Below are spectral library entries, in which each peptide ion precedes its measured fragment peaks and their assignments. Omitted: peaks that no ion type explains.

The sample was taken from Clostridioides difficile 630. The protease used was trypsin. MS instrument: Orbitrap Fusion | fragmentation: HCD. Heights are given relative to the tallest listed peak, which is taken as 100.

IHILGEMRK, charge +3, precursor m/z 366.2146
147.1125; 7 [y1]
171.1128; 4 [internal LG]
187.0710; 5 [internal GE]
199.1805; 17 [internal IL-CO]
217.6309; 8 [y3++]
223.1553; 100 [a2]
227.1751; 3 [internal IL]
251.1501; 89 [b2]
273.1471; 8 [y4-H2O++]
286.1866; 12 [y2-NH3]
288.1476; 5 [internal MR]
300.1550; 7 [internal LGE]
303.2130; 11 [y2]
310.6632; 5 [y5++]
328.5202; 6 [y8+++]
346.2239; 19 [b3-H2O]
364.2345; 23 [b3]
421.2563; 7 [internal HILG]
434.2539; 43 [y3]
474.2150; 8 [internal GEMR]
545.2844; 7 [y4-H2O]
546.2682; 4 [y4-NH3]
563.2972; 8 [y4]
602.3077; 7 [y5-H2O]
603.2930; 9 [y5-NH3]
620.3189; 54 [y5]
715.3953; 3 [y6-H2O]
716.3786; 7 [y6-NH3]
733.4036; 49 [y6]
846.4832; 11 [y7]
Confidence: 0.99

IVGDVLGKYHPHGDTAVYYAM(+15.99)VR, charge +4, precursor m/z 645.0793
175.1186; 30 [y1]
185.1644; 72 [a2]
213.1595; 40 [b2]
272.1244; 26 [internal VGD]
274.1853; 17 [y2]
385.2064; 37 [b4]
421.2208; 17 [y3]
456.2827; 18 [a5]
484.2793; 26 [b5]
492.2596; 98 [y4]
591.3248; 66 [y5-CH4SO]
655.3230; 100 [y5]
744.8890; 18 [b14++]
786.4064; 21 [b15-H2O++]
795.3970; 21 [b15++]
818.3903; 60 [y6]
821.9303; 17 [b16-H2O++]
830.9299; 38 [b16++]
831.4265; 43 [b16++ 13C]
880.4652; 24 [b17++]
Confidence: 0.99

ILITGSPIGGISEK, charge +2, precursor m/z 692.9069
147.1125; 7 [y1]
187.1441; 10 [internal IT-CO]
199.1810; 100 [a2]
215.1384; 19 [internal IT]
227.1754; 97 [b2]
325.1888; 12 [internal PIGG]
363.1884; 12 [y3]
533.2976; 10 [y5]
590.3131; 38 [y6]
800.4556; 59 [y8]
944.5112; 42 [y10]
1027.5331; 12 [y11-H2O]
1045.5559; 50 [y11]
1158.6271; 33 [y12]
Confidence: 0.99